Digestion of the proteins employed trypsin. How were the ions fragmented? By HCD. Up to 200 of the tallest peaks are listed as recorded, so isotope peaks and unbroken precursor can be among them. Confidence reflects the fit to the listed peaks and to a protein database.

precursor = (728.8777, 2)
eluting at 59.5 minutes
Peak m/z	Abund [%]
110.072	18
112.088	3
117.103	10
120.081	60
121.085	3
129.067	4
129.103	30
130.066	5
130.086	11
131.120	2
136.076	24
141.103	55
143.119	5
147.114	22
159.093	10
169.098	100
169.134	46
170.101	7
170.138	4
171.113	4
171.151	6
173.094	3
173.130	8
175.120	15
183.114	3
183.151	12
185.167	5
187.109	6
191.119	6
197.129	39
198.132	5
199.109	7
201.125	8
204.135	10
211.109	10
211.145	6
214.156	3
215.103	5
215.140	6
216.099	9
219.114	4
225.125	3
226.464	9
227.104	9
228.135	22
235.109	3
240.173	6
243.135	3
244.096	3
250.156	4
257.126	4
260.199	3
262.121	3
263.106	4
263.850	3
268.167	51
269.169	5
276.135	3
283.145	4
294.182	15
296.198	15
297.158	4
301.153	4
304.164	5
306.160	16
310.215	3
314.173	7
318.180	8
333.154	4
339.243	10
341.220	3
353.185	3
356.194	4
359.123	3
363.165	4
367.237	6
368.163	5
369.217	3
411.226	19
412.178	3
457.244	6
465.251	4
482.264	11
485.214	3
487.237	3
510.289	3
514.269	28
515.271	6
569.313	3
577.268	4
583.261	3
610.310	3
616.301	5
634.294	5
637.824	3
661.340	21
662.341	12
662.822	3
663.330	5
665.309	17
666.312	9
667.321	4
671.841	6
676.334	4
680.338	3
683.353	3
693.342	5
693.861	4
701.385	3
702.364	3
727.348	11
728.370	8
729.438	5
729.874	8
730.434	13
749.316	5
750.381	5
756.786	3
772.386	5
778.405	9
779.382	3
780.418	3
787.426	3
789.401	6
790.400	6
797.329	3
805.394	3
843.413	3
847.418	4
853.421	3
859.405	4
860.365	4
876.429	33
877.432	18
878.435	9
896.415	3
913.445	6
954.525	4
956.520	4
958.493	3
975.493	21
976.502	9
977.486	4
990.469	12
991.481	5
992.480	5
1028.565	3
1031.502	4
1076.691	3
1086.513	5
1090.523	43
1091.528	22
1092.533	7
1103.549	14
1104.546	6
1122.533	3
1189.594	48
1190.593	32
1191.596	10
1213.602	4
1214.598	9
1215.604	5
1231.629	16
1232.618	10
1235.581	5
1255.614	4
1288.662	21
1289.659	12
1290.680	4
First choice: APVVDVSQFGYFK
Estimated confidence: almost certain, 99%
Molecular formula: C70H101N15O19; Calculated mass: 1455.7398 Da; Precursor neutral mass: 1455.741 Da
Assignments:
m/z 147.114: y1 +K
m/z 294.182: y2 +F
m/z 457.244: y3 +Y
m/z 514.269: y4 +G
m/z 661.340: y5 +F
m/z 789.401: y6 +Q
m/z 876.429: y7 +S
m/z 975.493: y8 +V
m/z 1090.523: y9 +D
m/z 1189.594: y10 +V
m/z 1288.662: y11 +V
m/z 169.098: b2 +AP
m/z 268.167: b3 +V
m/z 367.237: b4 +V
m/z 482.264: b5 +D
m/z 129.103: y1-H2O
m/z 130.086: y1-NH3
m/z 859.405: y7-NH3
m/z 250.156: b3-H2O
m/z 778.405: b8-H2O
m/z 141.103: a2
m/z 240.173: a3
m/z 339.243: a4
m/z 169.134: int. PV-CO
m/z 187.109: int. VS
m/z 197.129: int. PV
m/z 215.103: int. VD
m/z 216.099: int. SQ
m/z 276.135: int. QF
m/z 296.198: int. PVV
m/z 314.173: int. VVD
m/z 363.165: int. SQF
m/z 368.163: int. FGY
m/z 411.226: int. PVVD
m/z 120.081: F immonium
m/z 136.076: Y immonium
m/z 121.085: F immonium isotope
m/z 170.101: b2 isotope
m/z 170.138: int. PV-CO isotope
m/z 198.132: int. PV isotope
m/z 269.169: b3 isotope
m/z 515.271: y4 isotope
m/z 662.341: y5 isotope
m/z 790.400: y6 isotope
m/z 877.432: y7 isotope
m/z 878.435: y7 2nd isotope
m/z 976.502: y8 isotope
m/z 1091.528: y9 isotope
m/z 1092.533: y9 2nd isotope
m/z 1190.593: y10 isotope
m/z 1191.596: y10 2nd isotope
m/z 1289.659: y11 isotope